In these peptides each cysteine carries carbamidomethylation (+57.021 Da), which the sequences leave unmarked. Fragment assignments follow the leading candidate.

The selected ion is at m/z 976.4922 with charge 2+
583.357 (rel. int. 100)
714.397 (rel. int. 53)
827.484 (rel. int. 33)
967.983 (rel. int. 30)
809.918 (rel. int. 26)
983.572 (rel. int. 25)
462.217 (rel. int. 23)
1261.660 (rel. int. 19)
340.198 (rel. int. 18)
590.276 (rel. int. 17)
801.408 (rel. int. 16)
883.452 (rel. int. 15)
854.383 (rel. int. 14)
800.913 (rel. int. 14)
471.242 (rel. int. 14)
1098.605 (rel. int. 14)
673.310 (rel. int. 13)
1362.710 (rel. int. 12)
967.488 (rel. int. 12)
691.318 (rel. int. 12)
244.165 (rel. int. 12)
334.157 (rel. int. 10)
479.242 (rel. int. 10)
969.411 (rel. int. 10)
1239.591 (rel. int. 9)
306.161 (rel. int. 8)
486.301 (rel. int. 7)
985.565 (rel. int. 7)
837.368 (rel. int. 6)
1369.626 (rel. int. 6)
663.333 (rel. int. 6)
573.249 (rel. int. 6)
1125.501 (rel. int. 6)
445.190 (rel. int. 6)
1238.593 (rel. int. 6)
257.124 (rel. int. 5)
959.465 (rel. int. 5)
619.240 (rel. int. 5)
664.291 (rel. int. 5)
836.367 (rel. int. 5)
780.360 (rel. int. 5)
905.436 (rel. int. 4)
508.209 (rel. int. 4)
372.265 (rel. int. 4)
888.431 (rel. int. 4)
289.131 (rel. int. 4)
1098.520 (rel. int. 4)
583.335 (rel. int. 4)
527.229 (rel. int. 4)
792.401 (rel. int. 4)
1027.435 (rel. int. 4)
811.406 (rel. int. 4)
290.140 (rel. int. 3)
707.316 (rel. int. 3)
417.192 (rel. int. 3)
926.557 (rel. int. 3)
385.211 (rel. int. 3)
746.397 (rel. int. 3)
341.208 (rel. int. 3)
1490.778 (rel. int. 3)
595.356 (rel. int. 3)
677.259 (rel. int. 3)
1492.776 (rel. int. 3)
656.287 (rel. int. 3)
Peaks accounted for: {"244.165": "y2", "372.265": "y3", "486.301": "y5", "583.357": "y6", "714.397": "y7", "827.484": "y8", "926.557": "y9", "983.572": "y10", "1098.605": "y11", "1261.660": "y12", "1362.710": "y13", "1490.778": "y14", "809.918": "y15²⁺", "883.452": "y16²⁺", "334.157": "b2", "462.217": "b3", "590.276": "b4", "691.318": "b5", "854.383": "b6", "969.411": "b7", "1125.501": "b9", "1238.593": "b10", "1369.626": "b11", "800.913": "y15-H2O²⁺", "801.408": "y15-NH3²⁺", "445.190": "b3-NH3", "573.249": "b4-NH3", "673.310": "b5-H2O", "836.367": "b6-H2O", "837.368": "b6-NH3", "306.161": "a2", "967.488": "prec-H2O²⁺", "967.983": "prec-NH3²⁺", "257.124": "internal QQ", "340.198": "internal PGGK", "385.211": "internal DGVI"}
Best candidate: WFQQTYDGVIMPGGKPK (confident, 99%)
PTMs: none
Matched intensity: 81%
Bond coverage: 14 of 16
Protein: Ribosomal protein L11 (B3G4T3)
Location: 192-208
Neutral mass: 1950.970 Da
Order taken from the database: P16-K17

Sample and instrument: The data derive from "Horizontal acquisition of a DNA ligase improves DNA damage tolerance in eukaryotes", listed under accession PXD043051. Species sampled: Adineta vaga. Conditions of this sample: material: whole animal soluble protein extract. The enzyme used for digestion was trypsin. Note that the instrument was timsTOF Pro.